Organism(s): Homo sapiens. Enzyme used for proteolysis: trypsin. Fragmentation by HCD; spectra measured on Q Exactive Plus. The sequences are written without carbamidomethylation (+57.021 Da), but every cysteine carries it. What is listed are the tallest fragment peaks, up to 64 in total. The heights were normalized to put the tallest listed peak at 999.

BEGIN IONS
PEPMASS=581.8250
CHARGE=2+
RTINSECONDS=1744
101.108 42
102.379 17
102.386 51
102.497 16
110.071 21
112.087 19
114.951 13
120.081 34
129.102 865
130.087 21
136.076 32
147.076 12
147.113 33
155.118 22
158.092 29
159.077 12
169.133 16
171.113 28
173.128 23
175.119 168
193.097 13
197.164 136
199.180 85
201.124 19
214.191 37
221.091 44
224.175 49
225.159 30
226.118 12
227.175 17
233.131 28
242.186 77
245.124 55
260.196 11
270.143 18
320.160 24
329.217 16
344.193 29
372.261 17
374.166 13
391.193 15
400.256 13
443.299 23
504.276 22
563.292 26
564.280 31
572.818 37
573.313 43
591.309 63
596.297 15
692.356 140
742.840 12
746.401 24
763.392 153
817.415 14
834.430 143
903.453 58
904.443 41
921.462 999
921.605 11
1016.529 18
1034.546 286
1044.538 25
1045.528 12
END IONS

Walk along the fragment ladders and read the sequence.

The neutral mass calculated from the precursor m/z 581.8250 and charge 2+ is 1161.635 Da.

The y series goes from the C-terminus, and its starting value is water plus a proton (19.018):
y1 175.119: +156.101 = R
y3 391.193: +216.074 = a gap that fits D + T, or E + S (order open)
y4 504.276: +113.083 = L/I
y5 591.309: +87.033 = S
y6 692.356: +101.047 = T
y7 763.392: +71.036 = A
y8 834.430: +71.038 = A
y9 921.462: +87.032 = S
y10 1034.546: +113.084 = L/I
Gap from the last y ion to MH+: 128.10 = K

b series, read from the N-terminus, starting from a proton (1.007):
b2 242.186: +241.179 = a gap that fits K + L/I (order open)
b3 329.217: +87.031 = S
b4 400.256: +71.039 = A

That gives KLSAATSL[gap 216.074]R; these steps do not settle the rest. L is written for L/I.

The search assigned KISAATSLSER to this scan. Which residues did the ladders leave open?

Gap 216.074 -> SE (216.075)
Whole peptide: calculated 1161.635 Da, measured 1161.635.

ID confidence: 99%
What each peak is: 101.11 a1+ | 112.09 imm. R-NH3 | 158.09 y1-NH3+ | 159.08 int SA | 173.13 int IS-CO | 175.12 y1+ | 201.12 int IS | 214.19 a2+ | 224.18 b2-H2O+ | 225.16 b2-NH3+ | 242.19 b2+ | 329.22 b3+ | 372.26 a4+ | 374.17 y3-NH3+ | 391.19 y3+ | 400.26 b4+ | 504.28 y4+ | 572.82 prec-H2O++ | 573.31 prec-NH3++ | 591.31 y5+ | 692.36 y6+ | 763.39 y7+ | 834.43 y8+ | 903.45 y9-H2O+ | 904.44 y9-NH3+ | 921.46 y9+ | 1016.53 y10-H2O+ | 1034.55 y10+